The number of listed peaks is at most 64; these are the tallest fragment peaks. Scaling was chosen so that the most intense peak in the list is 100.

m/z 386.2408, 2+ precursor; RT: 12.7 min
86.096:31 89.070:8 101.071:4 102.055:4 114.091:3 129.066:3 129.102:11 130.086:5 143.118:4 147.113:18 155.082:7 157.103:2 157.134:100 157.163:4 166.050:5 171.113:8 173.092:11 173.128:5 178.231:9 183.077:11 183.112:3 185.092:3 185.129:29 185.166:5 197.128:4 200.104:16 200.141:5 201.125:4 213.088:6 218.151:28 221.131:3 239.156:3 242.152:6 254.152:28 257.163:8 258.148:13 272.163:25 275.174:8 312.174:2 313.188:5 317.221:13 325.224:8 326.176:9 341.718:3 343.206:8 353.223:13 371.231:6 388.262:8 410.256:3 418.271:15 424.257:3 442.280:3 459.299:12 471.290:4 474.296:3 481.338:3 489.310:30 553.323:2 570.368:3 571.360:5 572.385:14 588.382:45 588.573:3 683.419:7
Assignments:
86.096 immonium L/I
101.071 immonium Q
129.102 y1-H2O+
130.086 y1-NH3+
147.113 y1+
183.077 b2-NH3+
200.104 b2+
257.163 y2-H2O+
258.148 y2-NH3+
275.174 y2+
313.188 b3+
371.231 y3-NH3+
388.262 y3+
459.299 y4+
572.385 y5+
683.419 y6-NH3+
Suggested sequence: AQLALQK, 95%
PTMs: none; Error: +2.6 ppm; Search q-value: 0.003; Source protein: Uncharacterized protein (I4F81_006798, A0ACC3C2R1); Measured neutral mass: 770.467 Da

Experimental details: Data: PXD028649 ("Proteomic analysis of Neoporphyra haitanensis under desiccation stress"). The sample was taken from Pyropia haitanensis. Enzyme used for proteolysis: trypsin. Measured on Orbitrap Fusion Lumos (HCD).